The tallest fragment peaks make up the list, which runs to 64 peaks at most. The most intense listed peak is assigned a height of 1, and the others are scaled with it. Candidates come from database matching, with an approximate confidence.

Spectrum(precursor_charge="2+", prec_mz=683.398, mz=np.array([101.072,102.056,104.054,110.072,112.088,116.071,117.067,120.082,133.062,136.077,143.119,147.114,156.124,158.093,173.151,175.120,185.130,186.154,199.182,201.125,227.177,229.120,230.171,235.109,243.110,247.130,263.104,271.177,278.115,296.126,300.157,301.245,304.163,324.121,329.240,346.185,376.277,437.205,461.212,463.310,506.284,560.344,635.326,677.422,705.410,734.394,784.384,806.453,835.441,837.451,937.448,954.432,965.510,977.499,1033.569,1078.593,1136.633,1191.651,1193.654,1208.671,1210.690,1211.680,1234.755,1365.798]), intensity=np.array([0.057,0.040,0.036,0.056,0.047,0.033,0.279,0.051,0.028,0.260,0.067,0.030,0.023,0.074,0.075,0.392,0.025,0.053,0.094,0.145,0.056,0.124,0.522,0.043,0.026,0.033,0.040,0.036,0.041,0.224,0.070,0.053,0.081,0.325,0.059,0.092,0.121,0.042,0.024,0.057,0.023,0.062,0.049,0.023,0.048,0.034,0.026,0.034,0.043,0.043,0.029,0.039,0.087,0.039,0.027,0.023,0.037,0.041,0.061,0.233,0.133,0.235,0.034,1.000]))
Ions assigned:
  175.120 y1
  806.453 y6
  1234.755 y8
  560.344 b3
  837.451 b5
  965.510 b6
  1078.593 b7
  158.093 y1-NH3
  271.177 y2-NH3
  1365.798 p
  101.072 imm. Q
  104.054 imm. M
  112.088 imm. R-NH3
  136.077 imm. Y
  230.171 tag ion
Interpretation: MAK(tmt)YNQLLR
Assignment confidence: 99%
Modifications: a TMT 6/10/11-plex tag on K3
Elemental formula: C58[13C]4H105N16[15N]O15S
Calculated mass: 1364.7801 Da
Bonds covered: 6 of 8
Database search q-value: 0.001
From protein: Enolase (eno, Q0KCE2)
Protein's organism: Cupriavidus necator
Neutral mass: 1364.781 Da
Stretches of unproven order: A2-K3, Y4-N5

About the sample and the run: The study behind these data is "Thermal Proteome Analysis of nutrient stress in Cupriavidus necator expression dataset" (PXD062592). The analysed material came from Cupriavidus necator H16. Sample details: strain: H16; material: cells. Protease for the digest: trypsin. Recorded on Q Exactive. Where isotope peaks gave a fragment's charge, it was converted to its singly charged m/z.